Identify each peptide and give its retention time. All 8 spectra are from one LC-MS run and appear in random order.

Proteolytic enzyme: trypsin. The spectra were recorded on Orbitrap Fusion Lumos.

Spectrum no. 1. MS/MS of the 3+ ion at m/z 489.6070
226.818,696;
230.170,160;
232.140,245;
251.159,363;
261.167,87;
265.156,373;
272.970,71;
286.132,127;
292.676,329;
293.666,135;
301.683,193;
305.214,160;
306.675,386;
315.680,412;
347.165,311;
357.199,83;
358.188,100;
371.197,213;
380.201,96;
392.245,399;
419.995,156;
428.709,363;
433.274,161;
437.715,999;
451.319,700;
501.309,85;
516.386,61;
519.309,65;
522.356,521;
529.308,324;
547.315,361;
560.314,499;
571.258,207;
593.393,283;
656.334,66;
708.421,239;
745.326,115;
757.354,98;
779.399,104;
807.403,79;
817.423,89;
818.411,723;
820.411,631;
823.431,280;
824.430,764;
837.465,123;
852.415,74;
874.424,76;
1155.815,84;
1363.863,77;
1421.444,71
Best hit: [TMTpro]-SHTEDAAK[TMTpro] (confidence 99%)
Fragment annotation: 451.319 y1 +K[TMTpro]; 522.356 y2 +A; 593.393 y3 +A; 708.421 y4 +D; 837.465 y5 +E; 392.245 b1 +[TMTpro]-S; 529.308 b2 +H; 265.156 b2^2+; 315.680 b3^2+ +T; 380.201 b4^2+ +E; 874.424 b5 +D; 437.715 b5^2+; 306.675 b3-H2O^2+; 371.197 b4-H2O^2+; 428.709 b5-H2O^2+; 501.309 a2; 305.214 intact tag
Retention time: 26.6 min

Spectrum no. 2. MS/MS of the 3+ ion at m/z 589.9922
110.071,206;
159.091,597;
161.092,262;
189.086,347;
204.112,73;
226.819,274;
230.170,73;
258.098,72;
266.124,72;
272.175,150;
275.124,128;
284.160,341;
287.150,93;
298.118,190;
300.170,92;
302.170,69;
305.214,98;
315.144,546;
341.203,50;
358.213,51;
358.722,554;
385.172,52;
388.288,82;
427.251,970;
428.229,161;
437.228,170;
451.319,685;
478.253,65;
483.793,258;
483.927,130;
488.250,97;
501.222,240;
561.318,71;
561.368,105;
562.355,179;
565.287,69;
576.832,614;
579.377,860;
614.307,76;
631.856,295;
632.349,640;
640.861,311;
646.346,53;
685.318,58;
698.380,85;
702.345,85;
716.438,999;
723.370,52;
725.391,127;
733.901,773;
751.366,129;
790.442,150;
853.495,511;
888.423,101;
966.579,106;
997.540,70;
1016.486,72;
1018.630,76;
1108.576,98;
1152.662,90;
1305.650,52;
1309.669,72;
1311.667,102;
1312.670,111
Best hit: TSIWQWIHHQK[TMTpro] (confidence 99%)
Fragment annotation: 451.319 y1 +K[TMTpro]; 579.377 y2 +Q; 716.438 y3 +H; 358.722 y3^2+; 853.495 y4 +H; 427.251 y4^2+; 966.579 y5 +I; 483.793 y5^2+; 1152.662 y6 +W; 576.832 y6^2+; 640.861 y7^2+ +Q; 733.901 y8^2+ +W; 790.442 y9^2+ +I; 189.086 b2 +TS; 302.170 b3 +I; 488.250 b4 +W; 561.368 y2-H2O; 562.355 y2-NH3; 632.349 y7-NH3^2+; 725.391 y8-NH3^2+; 284.160 b3-H2O; 161.092 a2; 266.124 int(HQ); 272.175 int(IW-CO); 275.124 int(HH); 287.150 int(WQ-CO); 300.170 int(IW); 315.144 int(WQ); 428.229 int(IWQ); 437.228 int(WIH); 501.222 int(WQW); 565.287 int(QWIH); 614.307 int(IWQW); 110.071 Imm-H; 159.091 Imm-W; 305.214 intact tag
Retention time: 67.4 min

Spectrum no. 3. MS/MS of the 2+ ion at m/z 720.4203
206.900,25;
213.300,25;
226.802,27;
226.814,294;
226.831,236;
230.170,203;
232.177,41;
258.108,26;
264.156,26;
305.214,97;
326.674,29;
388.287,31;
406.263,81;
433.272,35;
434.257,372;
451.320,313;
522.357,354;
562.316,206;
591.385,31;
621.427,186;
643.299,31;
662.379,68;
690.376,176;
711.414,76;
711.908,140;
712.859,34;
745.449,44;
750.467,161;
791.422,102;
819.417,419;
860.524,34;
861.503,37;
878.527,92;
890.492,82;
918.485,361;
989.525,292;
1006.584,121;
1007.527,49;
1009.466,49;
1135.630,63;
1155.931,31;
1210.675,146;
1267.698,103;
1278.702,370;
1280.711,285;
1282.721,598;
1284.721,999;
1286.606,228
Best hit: [TMTpro]-Q[Deamidated]QQEVAK[TMTpro] (confidence 99%)
Fragment annotation: 451.320 y1 +K[TMTpro]; 522.357 y2 +A; 621.427 y3 +V; 750.467 y4 +E; 878.527 y5 +Q; 1006.584 y6 +Q; 434.257 b1 +[TMTpro]-Q[Deamidated]; 562.316 b2 +Q; 690.376 b3 +Q; 819.417 b4 +E; 918.485 b5 +V; 989.525 b6 +A; 860.524 y5-H2O; 861.503 y5-NH3; 406.263 a1; 662.379 a3; 791.422 a4; 890.492 a5; 711.414 p-H2O^2+; 711.908 p-NH3^2+; 258.108 int(QE); 305.214 intact tag
Retention time: 37.1 min

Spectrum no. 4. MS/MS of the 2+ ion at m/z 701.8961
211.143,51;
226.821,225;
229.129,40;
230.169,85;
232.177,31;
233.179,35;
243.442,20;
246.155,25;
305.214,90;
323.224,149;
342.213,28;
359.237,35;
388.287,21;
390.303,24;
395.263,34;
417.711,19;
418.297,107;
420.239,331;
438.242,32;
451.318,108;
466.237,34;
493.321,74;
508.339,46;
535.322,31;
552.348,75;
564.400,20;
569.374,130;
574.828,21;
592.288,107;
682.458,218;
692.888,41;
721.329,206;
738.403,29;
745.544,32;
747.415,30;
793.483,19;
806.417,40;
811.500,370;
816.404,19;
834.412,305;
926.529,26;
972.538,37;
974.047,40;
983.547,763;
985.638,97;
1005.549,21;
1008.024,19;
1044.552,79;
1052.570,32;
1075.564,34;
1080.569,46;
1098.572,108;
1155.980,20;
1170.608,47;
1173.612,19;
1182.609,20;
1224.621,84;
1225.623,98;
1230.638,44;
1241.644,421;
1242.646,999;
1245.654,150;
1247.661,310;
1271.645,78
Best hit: [TMTpro]-N[Deamidated]GDEIPLIAR (confidence 99%)
Fragment annotation: 246.155 y2 +AR; 359.237 y3 +I; 569.374 y5 +PL; 682.458 y6 +I; 811.500 y7 +E; 926.529 y8 +D; 983.547 y9 +G; 420.239 b1 +[TMTpro]-N[Deamidated]; 592.288 b3 +GD; 721.329 b4 +E; 834.412 b5 +I; 1044.552 b7 +PL; 229.129 y2-NH3; 342.213 y3-NH3; 552.348 y5-NH3; 793.483 y7-H2O; 816.404 b5-H2O; 806.417 a5; 692.888 p-H2O^2+; 211.143 int(IP); 395.263 int(PLIA); 305.214 intact tag
Retention time: 66.8 min

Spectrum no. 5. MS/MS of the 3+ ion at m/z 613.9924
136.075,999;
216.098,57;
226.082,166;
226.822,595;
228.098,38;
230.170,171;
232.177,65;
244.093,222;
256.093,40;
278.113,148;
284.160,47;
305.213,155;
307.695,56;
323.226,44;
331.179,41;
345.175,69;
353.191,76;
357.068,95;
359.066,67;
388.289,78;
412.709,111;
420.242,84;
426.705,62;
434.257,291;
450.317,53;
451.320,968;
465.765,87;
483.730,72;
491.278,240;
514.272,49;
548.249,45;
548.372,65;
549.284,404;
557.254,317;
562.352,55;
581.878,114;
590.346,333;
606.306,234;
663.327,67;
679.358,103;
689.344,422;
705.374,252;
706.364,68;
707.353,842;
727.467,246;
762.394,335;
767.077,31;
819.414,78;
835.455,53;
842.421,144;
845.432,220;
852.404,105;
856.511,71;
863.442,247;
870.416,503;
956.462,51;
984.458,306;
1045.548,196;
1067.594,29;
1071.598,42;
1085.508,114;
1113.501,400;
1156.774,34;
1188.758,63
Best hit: [TMTpro]-EN[Deamidated]GTYNEIYK[TMTpro] (confidence 99%)
Fragment annotation: 451.320 y1 +K[TMTpro]; 307.695 y2^2+ +Y; 727.467 y3 +I; 856.511 y4 +E; 434.257 b1 +[TMTpro]-E; 549.284 b2 +N[Deamidated]; 606.306 b3 +G; 707.353 b4 +T; 870.416 b5 +Y; 984.458 b6 +N; 1113.501 b7 +E; 420.242 y4-NH3^2+; 689.344 b4-H2O; 852.404 b5-H2O; 679.358 a4; 842.421 a5; 956.462 a6; 1085.508 a7; 216.098 int(NE-CO); 226.082 int(NE-H2O); 244.093 int(NE); 278.113 int(YN); 136.075 Imm-Y; 305.213 intact tag
Retention time: 55.6 min

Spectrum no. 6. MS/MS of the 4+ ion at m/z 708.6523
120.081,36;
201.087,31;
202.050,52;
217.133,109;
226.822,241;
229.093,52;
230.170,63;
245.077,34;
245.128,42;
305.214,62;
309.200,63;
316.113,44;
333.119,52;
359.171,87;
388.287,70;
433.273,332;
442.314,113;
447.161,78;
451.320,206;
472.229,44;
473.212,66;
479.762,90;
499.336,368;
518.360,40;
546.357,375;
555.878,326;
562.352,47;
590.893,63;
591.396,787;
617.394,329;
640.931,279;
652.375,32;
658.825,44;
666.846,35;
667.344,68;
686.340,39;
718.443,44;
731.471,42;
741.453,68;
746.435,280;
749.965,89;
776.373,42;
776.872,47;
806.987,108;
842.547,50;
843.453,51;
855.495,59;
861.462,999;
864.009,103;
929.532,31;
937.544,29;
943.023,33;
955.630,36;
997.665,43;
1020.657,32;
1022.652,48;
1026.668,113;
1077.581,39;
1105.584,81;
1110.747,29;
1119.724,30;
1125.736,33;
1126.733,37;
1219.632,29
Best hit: [TMTpro]-QLAEDPFNNW[Dioxidation]VALNK[TMTpro]K[TMTpro] (confidence 90%)
Fragment annotation: 451.320 y1 +K[TMTpro]; 442.314 y2^2+ +K[TMTpro]; 997.665 y3 +N; 499.336 y3^2+; 1110.747 y4 +L; 555.878 y4^2+; 591.396 y5^2+ +A; 640.931 y6^2+ +V; 749.965 y7^2+ +W[Dioxidation]; 806.987 y8^2+ +N; 864.009 y9^2+ +N; 937.544 y10^2+ +F; 433.273 b1 +[TMTpro]-Q; 546.357 b2 +L; 617.394 b3 +A; 746.435 b4 +E; 861.462 b5 +D; 1105.584 b7 +PF; 1219.632 b8 +N; 741.453 y7-NH3^2+; 855.495 y9-NH3^2+; 843.453 b5-H2O; 518.360 a2; 718.443 a4; 201.087 int(AE); 217.133 int(PF-CO); 229.093 int(NN); 245.077 int(ED); 245.128 int(PF); 316.113 int(AED); 333.119 int(NW[Dioxidation]); 359.171 int(PFN); 447.161 int(NNW[Dioxidation]); 473.212 int(PFNN); 731.471 int(ALNK[TMTpro]); 120.081 Imm-F; 305.214 intact tag
Retention time: 79.1 min

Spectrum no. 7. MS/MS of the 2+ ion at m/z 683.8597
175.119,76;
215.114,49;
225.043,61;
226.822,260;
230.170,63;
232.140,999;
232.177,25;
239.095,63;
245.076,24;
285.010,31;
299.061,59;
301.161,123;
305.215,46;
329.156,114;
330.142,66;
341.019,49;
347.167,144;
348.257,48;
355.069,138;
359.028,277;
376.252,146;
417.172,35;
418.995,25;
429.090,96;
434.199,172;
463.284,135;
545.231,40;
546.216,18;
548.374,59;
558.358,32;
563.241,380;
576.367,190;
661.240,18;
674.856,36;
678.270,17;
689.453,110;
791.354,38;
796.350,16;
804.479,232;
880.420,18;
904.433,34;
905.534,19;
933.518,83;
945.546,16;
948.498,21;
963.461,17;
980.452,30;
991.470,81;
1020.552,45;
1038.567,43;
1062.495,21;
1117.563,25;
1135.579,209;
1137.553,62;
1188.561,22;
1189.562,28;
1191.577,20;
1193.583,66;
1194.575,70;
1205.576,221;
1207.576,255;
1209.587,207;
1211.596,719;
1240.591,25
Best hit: [TMTpro]-ASIIDESN[Deamidated]GR (confidence 99%)
Fragment annotation: 175.119 y1 +R; 232.140 y2 +G; 347.167 y3 +N[Deamidated]; 434.199 y4 +S; 563.241 y5 +E; 678.270 y6 +D; 791.354 y7 +I; 904.433 y8 +I; 991.470 y9 +S; 376.252 b1 +[TMTpro]-A; 463.284 b2 +S; 576.367 b3 +I; 689.453 b4 +I; 804.479 b5 +D; 933.518 b6 +E; 1020.552 b7 +S; 1135.579 b8 +N[Deamidated]; 215.114 y2-NH3; 329.156 y3-H2O; 330.142 y3-NH3; 417.172 y4-NH3; 545.231 y5-H2O; 546.216 y5-NH3; 661.240 y6-NH3; 558.358 b3-H2O; 1117.563 b8-H2O; 348.257 a1; 548.374 a3; 674.856 p-H2O^2+; 245.076 int(DE); 305.215 intact tag
Retention time: 46.7 min

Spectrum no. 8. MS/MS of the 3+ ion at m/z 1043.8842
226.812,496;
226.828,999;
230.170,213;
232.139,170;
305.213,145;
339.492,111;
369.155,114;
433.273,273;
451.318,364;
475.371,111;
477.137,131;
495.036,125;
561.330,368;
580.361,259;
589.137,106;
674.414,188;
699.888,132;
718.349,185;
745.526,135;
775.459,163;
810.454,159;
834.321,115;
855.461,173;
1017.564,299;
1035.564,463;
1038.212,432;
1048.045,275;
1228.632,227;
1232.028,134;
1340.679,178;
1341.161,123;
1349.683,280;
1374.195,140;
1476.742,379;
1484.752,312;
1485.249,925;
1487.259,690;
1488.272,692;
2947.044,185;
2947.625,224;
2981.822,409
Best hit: [TMTpro]-QQITQNPQRPVN[Deamidated]EQQPQTEEK[TMTpro] (confidence 85%)
Fragment annotation: 451.318 y1 +K[TMTpro]; 580.361 y2 +E; 810.454 y4 +TE; 1035.564 y6 +PQ; 1228.632 y18^2+; 433.273 b1 +[TMTpro]-Q; 561.330 b2 +Q; 674.414 b3 +I; 775.459 b4 +T; 1017.564 b6 +QN; 699.888 b9^2+ +PQR; 855.461 b12^2+ +PVN[Deamidated]; 1048.045 b15^2+ +EQQ; 1340.679 y20-NH3^2+; 1038.212 p-NH3^3+; 305.213 intact tag
Retention time: 41.3 min